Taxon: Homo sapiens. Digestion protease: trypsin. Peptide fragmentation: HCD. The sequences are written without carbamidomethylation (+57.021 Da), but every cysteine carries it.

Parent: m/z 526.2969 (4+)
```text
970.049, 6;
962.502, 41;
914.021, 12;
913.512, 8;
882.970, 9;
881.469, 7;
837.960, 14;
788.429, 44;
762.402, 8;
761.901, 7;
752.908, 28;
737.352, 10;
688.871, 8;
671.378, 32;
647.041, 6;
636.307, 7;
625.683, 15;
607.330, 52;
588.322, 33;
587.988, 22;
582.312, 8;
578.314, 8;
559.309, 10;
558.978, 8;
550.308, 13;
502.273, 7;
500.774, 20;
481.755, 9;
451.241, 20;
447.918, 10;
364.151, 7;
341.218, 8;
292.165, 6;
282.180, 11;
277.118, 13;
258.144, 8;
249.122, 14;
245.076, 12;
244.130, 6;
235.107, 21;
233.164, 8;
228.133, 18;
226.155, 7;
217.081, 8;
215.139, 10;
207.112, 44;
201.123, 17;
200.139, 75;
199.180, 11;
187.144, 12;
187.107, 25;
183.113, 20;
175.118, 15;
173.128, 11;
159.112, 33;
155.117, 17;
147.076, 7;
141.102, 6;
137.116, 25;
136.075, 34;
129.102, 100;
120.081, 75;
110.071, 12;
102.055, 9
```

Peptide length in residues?
Length: 19 residues.

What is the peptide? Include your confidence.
{"NLLSVAYKNVVGGQRAAWR": "99%"}

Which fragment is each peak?
175.12 y1
451.24 y8++
500.77 y9++
550.31 y10++
607.33 y11++
671.38 y12++
447.92 y12+++
752.91 y13++
788.43 y14++
837.96 y15++
558.98 y15+++
881.47 y16++
587.99 y16+++
625.68 y17+++
228.13 b2
341.22 b3
200.14 a2
258.14 internal SVA
136.08 Y immonium
559.31 y15+++ isotope
588.32 y16+++ isotope

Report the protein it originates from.
14-3-3 protein sigma (SFN, P31947), residues 42 to 60.

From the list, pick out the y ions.
y1, y8, y9, y10, y11, y12, y13, y14, y15, y16 and y17.